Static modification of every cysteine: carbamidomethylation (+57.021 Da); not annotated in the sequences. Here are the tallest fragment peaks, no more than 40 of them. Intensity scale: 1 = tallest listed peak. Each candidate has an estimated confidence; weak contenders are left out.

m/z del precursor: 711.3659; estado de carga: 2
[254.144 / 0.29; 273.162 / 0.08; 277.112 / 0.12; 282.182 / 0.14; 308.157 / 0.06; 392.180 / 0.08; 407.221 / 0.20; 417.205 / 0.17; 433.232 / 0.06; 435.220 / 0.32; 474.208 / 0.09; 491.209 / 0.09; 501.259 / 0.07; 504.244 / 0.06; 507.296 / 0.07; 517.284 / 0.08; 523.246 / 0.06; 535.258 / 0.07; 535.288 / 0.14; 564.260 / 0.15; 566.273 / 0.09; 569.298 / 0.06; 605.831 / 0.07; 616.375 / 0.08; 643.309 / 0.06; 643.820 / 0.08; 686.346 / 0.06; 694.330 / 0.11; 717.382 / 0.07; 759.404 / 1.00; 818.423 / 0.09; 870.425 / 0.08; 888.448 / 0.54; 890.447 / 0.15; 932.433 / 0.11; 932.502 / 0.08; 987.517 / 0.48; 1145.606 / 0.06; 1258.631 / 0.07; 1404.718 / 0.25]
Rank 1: VTAYVEPALMEAK - 90%
Modified residues: none | Molecular formula: C64H104N14O20S | Calculated monoisotopic mass: 1420.7272 Da | Error: -7.0 ppm | Backbone bonds with an ion: 3 of 12 | Neutral mass: 1420.717 Da
Explained peaks:
[254.144 / 0.29 [?]; 273.162 / 0.08 [?]; 277.112 / 0.12 [?]; 282.182 / 0.14 [PAL internal]; 308.157 / 0.06 [?]; 392.180 / 0.08 [YVE internal]; 407.221 / 0.20 [?]; 417.205 / 0.17 [?]; 433.232 / 0.06 [?]; 435.220 / 0.32 [b4]; 474.208 / 0.09 [?]; 491.209 / 0.09 [?]; 501.259 / 0.07 [?]; 504.244 / 0.06 [?]; 507.296 / 0.07 [?]; 517.284 / 0.08 [?]; 523.246 / 0.06 [?]; 535.258 / 0.07 [?]; 535.288 / 0.14 [?]; 564.260 / 0.15 [?]; 566.273 / 0.09 [?]; 569.298 / 0.06 [?]; 605.831 / 0.07 [?]; 616.375 / 0.08 [?]; 643.309 / 0.06 [?]; 643.820 / 0.08 [?]; 686.346 / 0.06 [?]; 694.330 / 0.11 [?]; 717.382 / 0.07 [?]; 759.404 / 1.00 [y7]; 818.423 / 0.09 [?]; 870.425 / 0.08 [y8-H2O]; 888.448 / 0.54 [y8]; 890.447 / 0.15 [?]; 932.433 / 0.11 [?]; 932.502 / 0.08 [?]; 987.517 / 0.48 [y9]; 1145.606 / 0.06 [?]; 1258.631 / 0.07 [?]; 1404.718 / 0.25 [?]]

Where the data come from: Peptides were produced with trypsin as the protease.